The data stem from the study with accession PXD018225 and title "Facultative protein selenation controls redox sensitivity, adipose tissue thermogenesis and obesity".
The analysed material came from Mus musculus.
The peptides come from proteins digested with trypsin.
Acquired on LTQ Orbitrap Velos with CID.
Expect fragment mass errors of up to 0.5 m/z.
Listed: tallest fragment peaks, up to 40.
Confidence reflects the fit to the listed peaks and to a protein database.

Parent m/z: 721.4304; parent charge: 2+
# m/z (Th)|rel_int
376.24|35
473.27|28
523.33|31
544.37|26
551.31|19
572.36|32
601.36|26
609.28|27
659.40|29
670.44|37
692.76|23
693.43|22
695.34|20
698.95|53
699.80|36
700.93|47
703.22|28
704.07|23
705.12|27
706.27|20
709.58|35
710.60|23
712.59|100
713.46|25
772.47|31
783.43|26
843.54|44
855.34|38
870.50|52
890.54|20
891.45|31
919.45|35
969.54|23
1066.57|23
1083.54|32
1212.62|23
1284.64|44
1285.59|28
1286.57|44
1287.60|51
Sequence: (+229.16)-ENVSLFFK(+229.16) - 0.99
Modifications: a TMT 6/10/11-plex tag on the N-terminus and a TMT 6/10/11-plex tag on K8
Calculated mass: 1440.8382 Da
Error: +5.5 ppm
Intensity explained: 41%
Bond coverage: 7 of 7
Measured neutral mass: 1440.846 Da
Order not fixed by the main ion series: none
Labelled peaks: y1+ 376.24 | y2+ 523.33 | y3+ 670.44 | y4+ 783.43 | y5+ 870.50 | y6+ 969.54 | y7+ 1083.54 | b2+ 473.27 | b3+ 572.36 | b4+ 659.40 | b5+ 772.47 | b6+ 919.45 | b7+ 1066.57 | a3+ 544.37 | parent-H2O++ 712.59